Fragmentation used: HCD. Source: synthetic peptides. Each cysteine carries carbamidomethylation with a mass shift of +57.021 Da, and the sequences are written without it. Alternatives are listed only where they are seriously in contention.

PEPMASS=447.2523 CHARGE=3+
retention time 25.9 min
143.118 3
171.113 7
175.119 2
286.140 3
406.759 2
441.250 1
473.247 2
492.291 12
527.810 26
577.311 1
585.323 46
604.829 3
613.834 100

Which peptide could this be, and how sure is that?
LGDAGNPRSLAIR (confident, 99%)

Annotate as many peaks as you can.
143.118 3 a2
171.113 7 b2
175.119 2 y1
286.140 3 b3
406.759 2 y7++
441.250 1 prec-H2O+++
473.247 2 ?
492.291 12 y9++
527.810 26 y10++
577.311 1 ?
585.323 46 y11++
604.829 3 y12-H2O++
613.834 100 y12++

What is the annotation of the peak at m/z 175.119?
The ion at m/z 175.119 is y1, corresponding to the last residue (R), charge 1+.

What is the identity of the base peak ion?
What appears at m/z 613.834 is y12++, namely the last 12 residues (GDAGNPRSLAIR), charge 2+.

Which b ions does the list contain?
b2 and b3.